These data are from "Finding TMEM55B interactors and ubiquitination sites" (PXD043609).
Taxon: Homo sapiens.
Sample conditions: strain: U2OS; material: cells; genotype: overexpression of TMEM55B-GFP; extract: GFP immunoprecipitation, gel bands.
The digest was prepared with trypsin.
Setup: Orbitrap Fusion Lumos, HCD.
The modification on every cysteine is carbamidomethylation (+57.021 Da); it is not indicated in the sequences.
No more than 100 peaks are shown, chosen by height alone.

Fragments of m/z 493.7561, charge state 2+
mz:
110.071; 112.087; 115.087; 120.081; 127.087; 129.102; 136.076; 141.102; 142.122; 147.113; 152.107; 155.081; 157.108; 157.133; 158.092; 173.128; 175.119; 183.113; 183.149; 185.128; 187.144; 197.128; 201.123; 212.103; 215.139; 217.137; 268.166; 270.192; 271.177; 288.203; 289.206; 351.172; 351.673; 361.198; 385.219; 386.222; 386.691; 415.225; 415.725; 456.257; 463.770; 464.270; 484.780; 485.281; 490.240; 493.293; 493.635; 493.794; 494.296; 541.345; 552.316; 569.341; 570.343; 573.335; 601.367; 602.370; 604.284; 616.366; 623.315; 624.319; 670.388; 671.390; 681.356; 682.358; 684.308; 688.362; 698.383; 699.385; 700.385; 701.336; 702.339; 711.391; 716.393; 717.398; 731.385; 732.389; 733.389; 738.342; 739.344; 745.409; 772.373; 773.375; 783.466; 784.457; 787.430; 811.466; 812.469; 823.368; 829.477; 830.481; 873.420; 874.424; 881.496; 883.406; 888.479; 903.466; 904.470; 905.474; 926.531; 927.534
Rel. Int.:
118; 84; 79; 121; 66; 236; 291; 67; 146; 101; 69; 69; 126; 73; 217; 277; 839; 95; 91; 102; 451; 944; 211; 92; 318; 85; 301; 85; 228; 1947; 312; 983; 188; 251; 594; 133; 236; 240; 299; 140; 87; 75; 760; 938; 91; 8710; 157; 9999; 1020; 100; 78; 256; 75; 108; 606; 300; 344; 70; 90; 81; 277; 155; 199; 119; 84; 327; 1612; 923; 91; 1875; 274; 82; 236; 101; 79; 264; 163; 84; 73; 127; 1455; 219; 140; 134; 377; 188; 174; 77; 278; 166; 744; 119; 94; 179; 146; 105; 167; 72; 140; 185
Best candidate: LTAPNEWR (0.99)
Chemical formula: C44H67N13O13
Theoretical neutral mass: 985.4981 Da
Error: -0.5 ppm
Bond coverage: 7 of 7
From protein: FYVE, RhoGEF and PH domain-containing protein 5 (FGD5, Q6ZNL6)
Location: 15-22
Species: Homo sapiens
Precursor neutral mass: 985.498 Da
Identified fragments:
R-NH3 immonium	112.087
y1-H2O+	157.108
y1-NH3+	158.092
y1+	175.119
a2+	187.144
b2-H2O+	197.128
b2+	215.139
b3-H2O+	268.166
y5++	351.172
y5++ iso1	351.673
y2+	361.198
y6++	386.691
y3+	490.240
y4+	604.284
y5-NH3+	684.308
y5+	701.336
y5+ iso1	702.339
y6+	772.373
y6+ iso1	773.375
y7+	873.420
y7+ iso1	874.424